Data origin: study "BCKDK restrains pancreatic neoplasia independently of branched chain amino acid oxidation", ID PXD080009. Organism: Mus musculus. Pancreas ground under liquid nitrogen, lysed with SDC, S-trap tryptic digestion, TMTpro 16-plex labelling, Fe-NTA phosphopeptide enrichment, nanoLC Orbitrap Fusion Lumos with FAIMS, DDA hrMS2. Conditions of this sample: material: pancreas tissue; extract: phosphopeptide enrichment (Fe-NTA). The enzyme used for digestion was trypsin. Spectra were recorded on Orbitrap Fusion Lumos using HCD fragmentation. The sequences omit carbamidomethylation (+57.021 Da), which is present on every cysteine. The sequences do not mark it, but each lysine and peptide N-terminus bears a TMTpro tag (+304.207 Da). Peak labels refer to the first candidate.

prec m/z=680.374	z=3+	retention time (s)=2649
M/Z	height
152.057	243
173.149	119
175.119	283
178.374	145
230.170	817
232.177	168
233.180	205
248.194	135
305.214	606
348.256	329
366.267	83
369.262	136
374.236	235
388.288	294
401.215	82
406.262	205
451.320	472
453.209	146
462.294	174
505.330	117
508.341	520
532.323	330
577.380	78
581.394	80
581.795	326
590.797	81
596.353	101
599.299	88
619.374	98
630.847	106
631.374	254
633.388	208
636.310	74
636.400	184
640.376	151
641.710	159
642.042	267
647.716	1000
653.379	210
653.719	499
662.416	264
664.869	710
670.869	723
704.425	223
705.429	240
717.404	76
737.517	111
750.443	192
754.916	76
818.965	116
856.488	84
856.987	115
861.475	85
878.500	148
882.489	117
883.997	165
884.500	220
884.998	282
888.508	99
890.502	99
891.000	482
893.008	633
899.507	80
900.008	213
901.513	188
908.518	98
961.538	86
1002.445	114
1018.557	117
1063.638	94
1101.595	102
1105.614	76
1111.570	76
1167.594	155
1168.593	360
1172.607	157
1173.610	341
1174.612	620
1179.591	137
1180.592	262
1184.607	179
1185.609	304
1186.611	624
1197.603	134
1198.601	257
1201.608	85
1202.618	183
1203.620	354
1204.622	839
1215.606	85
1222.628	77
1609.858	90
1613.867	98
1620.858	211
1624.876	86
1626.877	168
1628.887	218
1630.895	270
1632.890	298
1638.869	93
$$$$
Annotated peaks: 451.320 (y(1) +K); 508.341 (y(2) +G); 636.400 (y(3) +Q); 750.443 (y(4) +N); 878.500 (y(5) +Q); 737.517 (b(1) +K); 369.262 (b(1)²⁺); 462.294 (b(3)²⁺ +GE); 619.374 (y(3)-NH3); 861.475 (y(5)-NH3); 961.538 (y(6)-H3PO4); 1018.557 (y(7)-H3PO4); 1204.622 (y(9)-H3PO4); 1063.638 (b(5)-H3PO4); 532.323 (b(5)-H3PO4²⁺); 596.353 (b(6)-H3PO4²⁺); 653.379 (b(7)-H3PO4²⁺); 717.404 (b(8)-H3PO4²⁺); 647.716 (prec-H3PO4³⁺); 305.214 (whole tag)
Best candidate: KGEGT[Phospho]QNQGK (99%)
Formula: C65[13C]21H147N18[15N]6O29P | Explained intensity: 24% | Protein's organism: Mus musculus | Observed mass: 2038.100 Da